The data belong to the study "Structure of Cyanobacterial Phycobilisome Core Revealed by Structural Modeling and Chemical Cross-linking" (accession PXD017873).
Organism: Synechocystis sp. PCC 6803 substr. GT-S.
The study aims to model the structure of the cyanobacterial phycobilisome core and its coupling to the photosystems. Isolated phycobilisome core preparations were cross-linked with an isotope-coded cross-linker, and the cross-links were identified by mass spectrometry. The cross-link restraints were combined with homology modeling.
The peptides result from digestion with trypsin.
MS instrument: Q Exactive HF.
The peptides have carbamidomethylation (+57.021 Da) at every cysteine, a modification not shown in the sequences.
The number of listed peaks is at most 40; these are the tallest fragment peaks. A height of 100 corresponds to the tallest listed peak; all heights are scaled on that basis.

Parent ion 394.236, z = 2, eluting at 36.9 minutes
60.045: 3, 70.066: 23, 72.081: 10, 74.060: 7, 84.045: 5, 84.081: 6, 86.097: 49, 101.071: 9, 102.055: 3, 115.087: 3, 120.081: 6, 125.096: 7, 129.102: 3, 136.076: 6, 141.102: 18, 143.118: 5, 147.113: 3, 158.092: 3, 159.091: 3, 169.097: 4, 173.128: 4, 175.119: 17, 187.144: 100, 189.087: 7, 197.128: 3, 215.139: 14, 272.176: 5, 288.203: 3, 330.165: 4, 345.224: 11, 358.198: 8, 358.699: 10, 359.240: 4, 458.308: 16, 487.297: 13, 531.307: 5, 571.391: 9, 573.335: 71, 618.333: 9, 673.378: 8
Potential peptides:
  TLDGIIR 85%
  ITDLVAR 5%
Elemental formula: C34H62N10O11; Intensity explained: 58%; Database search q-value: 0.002; Precursor neutral mass: 786.457 Da; Specificity: one end was not made by the enzyme; Order not shown by the fragments: T1-L2, G4-I5
Matched peaks, taking the likeliest candidate:
187.144	a2
573.335	y5
86.097	immonium L/I
175.119	y1
458.308	y4
215.139	b2
74.060	a1
330.165	b3
197.128	b2-H2O
158.092	y1-NH3
288.203	y2